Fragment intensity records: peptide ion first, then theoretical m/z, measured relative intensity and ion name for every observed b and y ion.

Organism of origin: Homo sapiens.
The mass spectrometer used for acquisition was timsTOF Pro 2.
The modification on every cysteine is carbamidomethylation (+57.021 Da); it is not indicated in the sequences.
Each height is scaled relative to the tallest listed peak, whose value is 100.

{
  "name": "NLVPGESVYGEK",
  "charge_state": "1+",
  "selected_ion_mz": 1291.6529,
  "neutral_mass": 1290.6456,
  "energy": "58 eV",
  "ms2": [[682.341, 100, "y6"], [595.309, 92, "y5"], [1145.547, 81, "b11"], [965.457, 64, "y9"], [496.240, 28, "y4"], [959.483, 28, "b9"]]
}

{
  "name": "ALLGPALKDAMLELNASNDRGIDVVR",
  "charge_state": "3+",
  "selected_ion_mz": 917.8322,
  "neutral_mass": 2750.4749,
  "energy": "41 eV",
  "ms2": [[835.945, 100, "y15++"], [1227.642, 69, "y23++"], [662.371, 59, "b13++"], [1115.086, 58, "y20++"], [936.983, 49, "y17++"], [407.748, 46, "y7++"], [1199.131, 45, "y22++"], [465.262, 42, "y8++"], [522.283, 42, "y9++"], [714.881, 39, "y13++"], [1190.120, 35, "b23++"], [373.256, 27, "y3"], [452.287, 26, "b5"], [879.530, 25, "b9"], [1284.184, 24, "y24++"], [1058.544, 23, "y19++"], [1132.607, 17, "b22++"], [1150.605, 14, "y21++"], [994.497, 12, "y18++"], [636.408, 11, "b7"]]
}

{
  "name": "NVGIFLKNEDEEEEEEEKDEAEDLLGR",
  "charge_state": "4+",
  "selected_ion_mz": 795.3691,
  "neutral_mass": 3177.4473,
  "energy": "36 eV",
  "ms2": [[458.309, 100, "y4"], [630.317, 76, "b11++"], [702.336, 49, "y12++"], [637.815, 46, "y11++"], [509.246, 35, "y9++"], [1017.485, 30, "y9"], [345.224, 28, "y3"], [1145.580, 28, "y10"], [1532.709, 28, "y13"], [702.378, 27, "y6"], [1268.046, 24, "y21++"], [766.857, 18, "y13++"], [573.293, 13, "y10++"], [573.336, 13, "y5"]]
}

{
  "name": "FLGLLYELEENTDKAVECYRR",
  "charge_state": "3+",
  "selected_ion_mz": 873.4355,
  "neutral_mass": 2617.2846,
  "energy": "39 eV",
  "ms2": [[1037.979, 100, "y16++"], [649.320, 71, "y10++"], [1179.573, 60, "y19++"], [956.447, 44, "y15++"], [835.384, 40, "y13++"], [1094.521, 39, "y17++"], [541.282, 36, "y8++"], [654.314, 30, "y4"], [1151.063, 30, "y18++"], [706.341, 29, "y11++"], [261.160, 25, "b2"], [770.862, 25, "y12++"], [318.181, 22, "b3"], [431.265, 21, "b4"], [882.425, 21, "y6"], [891.926, 20, "y14++"], [598.796, 18, "y9++"], [707.413, 17, "b6"], [1081.557, 10, "y8"], [477.235, 9, "y7++"], [544.349, 9, "b5"], [836.455, 9, "b7"], [1236.115, 9, "y20++"]]
}

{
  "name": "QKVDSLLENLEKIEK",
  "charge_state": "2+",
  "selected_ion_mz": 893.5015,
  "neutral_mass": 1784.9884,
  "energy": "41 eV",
  "ms2": [[1315.747, 100, "y11"], [671.372, 95, "b6"], [389.239, 89, "y3"], [1430.774, 66, "y12"], [356.229, 55, "b3"], [517.334, 55, "y4"], [471.256, 52, "b4"], [1002.547, 52, "y8"], [759.461, 27, "y6"], [646.377, 25, "y5"], [873.504, 23, "y7"], [1115.631, 23, "y9"], [1228.715, 23, "y10"], [1269.668, 23, "b11"]]
}

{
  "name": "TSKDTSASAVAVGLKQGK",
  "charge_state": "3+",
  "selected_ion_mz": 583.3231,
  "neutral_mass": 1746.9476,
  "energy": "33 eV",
  "ms2": [[460.288, 100, "y4"], [450.287, 78, "y9++"], [970.604, 61, "y10"], [778.358, 54, "b8"], [849.395, 50, "b9"], [630.393, 48, "y6"], [389.682, 46, "b8++"], [332.193, 28, "y3"], [485.806, 28, "y10++"], [729.462, 22, "y7"], [800.499, 22, "y8"], [432.209, 12, "b4"]]
}

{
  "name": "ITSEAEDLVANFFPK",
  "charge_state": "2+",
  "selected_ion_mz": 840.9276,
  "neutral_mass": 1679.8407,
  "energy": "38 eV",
  "ms2": [[538.302, 100, "y4"], [1179.604, 74, "y10"], [958.473, 73, "b9"], [1250.642, 57, "y11"], [502.251, 54, "b5"], [723.382, 51, "y6"], [822.451, 51, "y7"], [431.214, 32, "b4"], [391.234, 27, "y3"], [652.345, 21, "y5"], [859.404, 21, "b8"], [935.535, 21, "y8"], [244.166, 21, "y2"], [1567.764, 21, "y14"], [1290.621, 19, "b12"], [1029.510, 9, "b10"], [1379.684, 9, "y12"], [1437.690, 9, "b13"], [1466.716, 9, "y13"], [746.320, 9, "b7"], [1050.562, 9, "y9"]]
}

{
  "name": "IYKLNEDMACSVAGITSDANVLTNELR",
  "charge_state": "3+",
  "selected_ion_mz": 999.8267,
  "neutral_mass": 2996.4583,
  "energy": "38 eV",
  "ms2": [[787.413, 100, "y15++"], [288.203, 92, "y2"], [1078.524, 92, "b9"], [1231.628, 85, "y11"], [1007.487, 82, "b8"], [958.532, 77, "y8"], [632.377, 74, "b5"], [405.250, 73, "b3"], [748.350, 73, "b13++"], [666.841, 68, "y12++"], [632.336, 56, "y5"], [1424.655, 56, "b12"], [833.402, 50, "b15++"], [1332.675, 45, "y12"], [745.420, 40, "y6"], [883.926, 37, "b16++"], [531.289, 18, "y4"], [751.894, 18, "y14++"], [1029.569, 18, "y9"]]
}

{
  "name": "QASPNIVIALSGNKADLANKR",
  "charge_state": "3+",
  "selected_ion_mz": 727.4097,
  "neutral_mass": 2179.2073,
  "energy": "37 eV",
  "ms2": [[785.457, 100, "y15++"], [787.442, 100, "y7"], [679.381, 90, "y13++"], [991.063, 81, "y19++"], [947.547, 65, "y18++"], [841.999, 56, "y16++"], [287.135, 53, "b3"], [1173.633, 46, "y11"], [543.804, 14, "y10++"], [710.383, 14, "b7"], [417.257, 13, "y3"], [601.378, 13, "y5"]]
}